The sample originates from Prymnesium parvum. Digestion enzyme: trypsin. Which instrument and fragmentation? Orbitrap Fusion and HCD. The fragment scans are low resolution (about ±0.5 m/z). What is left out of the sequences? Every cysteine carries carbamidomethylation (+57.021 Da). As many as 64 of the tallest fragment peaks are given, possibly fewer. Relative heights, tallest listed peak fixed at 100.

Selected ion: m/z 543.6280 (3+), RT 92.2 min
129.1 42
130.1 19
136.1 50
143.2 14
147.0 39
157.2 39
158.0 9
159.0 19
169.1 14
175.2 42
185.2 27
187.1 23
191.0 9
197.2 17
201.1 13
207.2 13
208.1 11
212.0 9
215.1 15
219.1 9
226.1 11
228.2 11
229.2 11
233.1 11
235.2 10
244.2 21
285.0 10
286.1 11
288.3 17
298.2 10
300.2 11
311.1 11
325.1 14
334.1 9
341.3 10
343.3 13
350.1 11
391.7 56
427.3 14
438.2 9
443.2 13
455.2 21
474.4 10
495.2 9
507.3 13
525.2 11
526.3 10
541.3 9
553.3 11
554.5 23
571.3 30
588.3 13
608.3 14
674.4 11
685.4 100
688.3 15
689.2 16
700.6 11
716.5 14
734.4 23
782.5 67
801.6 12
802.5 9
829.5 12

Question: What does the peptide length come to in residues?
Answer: The peptide has 14 residues.

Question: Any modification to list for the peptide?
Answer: Modifications to report: none.

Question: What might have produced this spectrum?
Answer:
  QPVFVYIPPNGELR, probability 99%

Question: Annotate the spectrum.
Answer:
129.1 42 n/a
130.1 19 n/a
136.1 50 Imm-Y
143.2 14 n/a
147.0 39 n/a
157.2 39 y1-H2O
158.0 9 n/a
159.0 19 n/a
169.1 14 n/a
175.2 42 y1
185.2 27 n/a
187.1 23 n/a
191.0 9 n/a
197.2 17 n/a
201.1 13 n/a
207.2 13 n/a
208.1 11 n/a
212.0 9 n/a
215.1 15 n/a
219.1 9 n/a
226.1 11 b2
228.2 11 n/a
229.2 11 n/a
233.1 11 n/a
235.2 10 n/a
244.2 21 n/a
285.0 10 n/a
286.1 11 n/a
288.3 17 y2
298.2 10 n/a
300.2 11 n/a
311.1 11 n/a
325.1 14 b3
334.1 9 n/a
341.3 10 n/a
343.3 13 n/a
350.1 11 n/a
391.7 56 y7++
427.3 14 n/a
438.2 9 n/a
443.2 13 n/a
455.2 21 n/a
474.4 10 y4
495.2 9 n/a
507.3 13 n/a
525.2 11 n/a
526.3 10 n/a
541.3 9 n/a
553.3 11 n/a
554.5 23 n/a
571.3 30 b5
588.3 13 y5
608.3 14 n/a
674.4 11 n/a
685.4 100 y6
688.3 15 n/a
689.2 16 n/a
700.6 11 n/a
716.5 14 b6-H2O
734.4 23 b6
782.5 67 y7
801.6 12 n/a
802.5 9 n/a
829.5 12 n/a

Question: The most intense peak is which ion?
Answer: m/z: 685.4 | Ion: y6 | Description: the last 6 residues (PNGELR), charge 1+